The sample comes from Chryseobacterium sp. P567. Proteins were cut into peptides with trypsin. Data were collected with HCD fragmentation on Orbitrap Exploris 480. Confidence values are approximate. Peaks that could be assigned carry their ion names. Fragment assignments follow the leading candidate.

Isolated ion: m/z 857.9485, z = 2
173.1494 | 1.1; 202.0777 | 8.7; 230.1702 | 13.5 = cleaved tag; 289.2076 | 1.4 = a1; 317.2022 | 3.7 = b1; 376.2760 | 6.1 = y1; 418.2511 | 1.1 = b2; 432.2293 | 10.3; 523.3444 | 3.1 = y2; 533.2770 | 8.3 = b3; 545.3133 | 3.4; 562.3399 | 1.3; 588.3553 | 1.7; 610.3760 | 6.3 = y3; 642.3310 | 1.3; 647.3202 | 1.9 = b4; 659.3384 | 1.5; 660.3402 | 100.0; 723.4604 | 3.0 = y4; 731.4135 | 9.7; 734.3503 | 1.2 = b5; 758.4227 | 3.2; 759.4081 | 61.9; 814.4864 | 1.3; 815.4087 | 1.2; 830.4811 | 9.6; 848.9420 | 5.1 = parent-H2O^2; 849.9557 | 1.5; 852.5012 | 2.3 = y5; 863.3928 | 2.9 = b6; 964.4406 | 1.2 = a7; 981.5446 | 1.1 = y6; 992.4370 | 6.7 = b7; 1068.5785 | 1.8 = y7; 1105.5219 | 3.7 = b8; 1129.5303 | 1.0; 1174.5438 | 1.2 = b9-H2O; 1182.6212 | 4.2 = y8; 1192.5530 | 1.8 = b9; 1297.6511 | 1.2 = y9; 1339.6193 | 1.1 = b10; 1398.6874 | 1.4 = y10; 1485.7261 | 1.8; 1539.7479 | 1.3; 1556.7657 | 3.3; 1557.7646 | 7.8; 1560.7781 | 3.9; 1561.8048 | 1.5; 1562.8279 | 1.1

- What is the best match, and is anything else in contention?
  1. [+229.1629]-STDNSEEISFK[+229.1629] | 99%

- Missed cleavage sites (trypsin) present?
  No missed cleavages.

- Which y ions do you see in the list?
  y1, y2, y3, y4, y5, y6, y7, y8, y9 and y10.